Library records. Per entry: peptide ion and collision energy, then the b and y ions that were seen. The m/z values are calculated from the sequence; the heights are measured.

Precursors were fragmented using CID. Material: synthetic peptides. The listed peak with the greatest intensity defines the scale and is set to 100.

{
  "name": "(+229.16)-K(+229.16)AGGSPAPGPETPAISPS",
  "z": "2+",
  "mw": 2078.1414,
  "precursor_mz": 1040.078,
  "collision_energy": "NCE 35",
  "mz": [571.31, 587.43, 591.36, 658.47, 672.36, 704.40, 715.49, 754.93, 772.51, 803.45, 838.97, 859.54, 895.51, 898.45, 939.03, 955.47, 956.59, 987.56, 1027.63, 1052.53, 1124.68, 1181.70, 1220.62, 1407.80, 1508.85, 1676.94, 1790.02, 1877.05],
  "relInt": [8, 4, 4, 3, 2, 16, 1, 33, 4, 2, 44, 15, 100, 3, 96, 1, 2, 5, 34, 11, 1, 10, 5, 8, 23, 1, 3, 1],
  "label": ["y6", "b1", "b9++", "b2", "y7", "b11++", "b3", "b12++", "b4", "b13++", "b14++", "b5", "b15++", "y9", "b16++", "y10", "b6", "b17++", "b7", "y11", "b8", "b9", "y13", "b11", "b12", "b14", "b15", "b16"]
}

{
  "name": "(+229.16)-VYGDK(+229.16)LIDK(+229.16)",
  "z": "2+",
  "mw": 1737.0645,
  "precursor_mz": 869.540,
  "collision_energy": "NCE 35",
  "mz": [329.24, 359.24, 376.28, 491.30, 492.30, 537.87, 549.32, 567.85, 595.38, 604.39, 624.39, 664.35, 681.91, 705.42, 717.47, 1021.61, 1074.73, 1134.69, 1189.76, 1246.78, 1247.78, 1362.80, 1409.84],
  "relInt": [9, 5, 59, 10, 7, 56, 1, 4, 2, 8, 6, 50, 80, 21, 7, 7, 41, 8, 3, 11, 17, 100, 17],
  "label": ["b1", "y4++", "y1", "y2", "b2", "y5++", "b3", "b6++", "y6++", "y3", "b7++", "b4", "b8++", "y8++", "y4", "b5", "y5", "b6", "y6", "y7", "b7", "b8", "y8"]
}

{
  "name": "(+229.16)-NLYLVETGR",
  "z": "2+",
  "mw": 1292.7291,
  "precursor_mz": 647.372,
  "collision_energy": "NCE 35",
  "mz": [231.62, 232.14, 333.19, 337.70, 344.21, 419.23, 457.30, 462.23, 561.30, 620.36, 674.38, 733.44, 832.51, 837.45, 950.53, 961.56, 1062.60, 1119.62],
  "relInt": [3, 2, 83, 1, 50, 2, 42, 14, 24, 59, 29, 73, 68, 57, 36, 100, 14, 24],
  "label": ["y4++", "y2", "y3", "y6++", "b1", "y7++", "b2", "y4", "y5", "b3", "y6", "b4", "b5", "y7", "y8", "b6", "b7", "b8"]
}

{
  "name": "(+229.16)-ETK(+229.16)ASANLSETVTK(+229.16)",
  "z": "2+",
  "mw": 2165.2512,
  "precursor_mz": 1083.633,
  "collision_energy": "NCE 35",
  "mz": [359.21, 376.28, 460.26, 477.32, 576.39, 580.84, 637.38, 677.44, 680.90, 745.42, 795.94, 806.48, 817.52, 845.47, 854.01, 888.56, 893.51, 896.00, 904.53, 975.59, 1006.60, 1046.62, 1120.64, 1160.67, 1191.68, 1273.75, 1278.71, 1349.75, 1360.78, 1489.83, 1590.87, 1689.94, 1707.01, 1790.99, 1808.05],
  "relInt": [9, 33, 7, 73, 28, 17, 10, 60, 13, 22, 28, 22, 63, 21, 25, 52, 63, 25, 100, 34, 93, 28, 36, 54, 30, 49, 61, 57, 22, 53, 27, 36, 9, 24, 15],
  "label": ["b1", "y1", "b2", "y2", "y3", "b7++", "b8++", "y4", "b9++", "b10++", "b11++", "y5", "b3", "b12++", "y12++", "b4", "y6", "b13++", "y13++", "b5", "y7", "b6", "y8", "b7", "y9", "b8", "y10", "y11", "b9", "b10", "b11", "b12", "y12", "b13", "y13"]
}

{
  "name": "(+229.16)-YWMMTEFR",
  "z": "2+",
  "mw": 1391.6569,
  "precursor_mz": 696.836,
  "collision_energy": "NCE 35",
  "mz": [322.19, 393.23, 451.23, 552.28, 579.31, 710.35, 814.36, 841.39, 942.44, 1000.44, 1071.48, 1218.55],
  "relInt": [87, 23, 4, 6, 22, 25, 20, 27, 24, 43, 100, 11],
  "label": ["y2", "b1", "y3", "y4", "b2", "b3", "y6", "b4", "b5", "y7", "b6", "b7"]
}

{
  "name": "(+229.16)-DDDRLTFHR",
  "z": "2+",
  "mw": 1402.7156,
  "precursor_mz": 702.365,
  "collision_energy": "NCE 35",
  "mz": [345.20, 366.18, 415.24, 459.25, 460.22, 472.76, 530.27, 546.78, 560.29, 575.25, 615.31, 673.38, 731.35, 829.48, 844.44, 944.51, 945.48, 1059.53, 1229.61],
  "relInt": [13, 7, 20, 7, 53, 60, 100, 20, 7, 40, 67, 47, 27, 33, 13, 33, 13, 20, 60],
  "label": ["b1", "b4++", "y6++", "y3", "b2", "y7++", "y8++", "b7++", "y4", "b3", "b8++", "y5", "b4", "y6", "b5", "y7", "b6", "y8", "b8"]
}

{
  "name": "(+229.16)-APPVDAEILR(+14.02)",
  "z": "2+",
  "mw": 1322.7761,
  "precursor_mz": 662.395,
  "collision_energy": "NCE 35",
  "mz": [189.13, 301.21, 398.26, 415.30, 463.77, 512.30, 594.38, 615.38, 709.41, 730.41, 780.45, 829.48, 909.49, 926.53, 1022.57, 1023.58, 1135.66],
  "relInt": [1, 28, 2, 9, 5, 47, 3, 40, 33, 6, 2, 3, 14, 11, 8, 100, 10],
  "label": ["y1", "b1", "b2", "y3", "y8++", "y9++", "b4", "y5", "b5", "y6", "b6", "y7", "b7", "y8", "b8", "y9", "b9"]
}

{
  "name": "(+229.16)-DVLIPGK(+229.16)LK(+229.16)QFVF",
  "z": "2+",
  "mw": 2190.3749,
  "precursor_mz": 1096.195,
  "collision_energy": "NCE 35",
  "mz": [345.20, 412.22, 444.27, 557.35, 591.39, 647.93, 670.43, 684.44, 712.96, 761.48, 767.49, 818.02, 824.51, 826.56, 874.57, 890.59, 897.54, 924.10, 964.12, 1010.62, 1013.66, 1181.77, 1294.85, 1367.88, 1424.90, 1521.96, 1635.04, 1748.12, 1847.19],
  "relInt": [18, 2, 17, 45, 4, 2, 50, 2, 3, 37, 1, 9, 3, 9, 6, 16, 6, 26, 12, 7, 78, 4, 3, 5, 3, 100, 7, 6, 2],
  "label": ["b1", "y3", "b2", "b3", "b7++", "b8++", "b4", "y7++", "y8++", "y9++", "b5", "y10++", "b6", "b9++", "y11++", "b10++", "y5", "y12++", "b11++", "y6", "b12++", "b7", "b8", "y7", "y8", "y9", "y10", "y11", "y12"]
}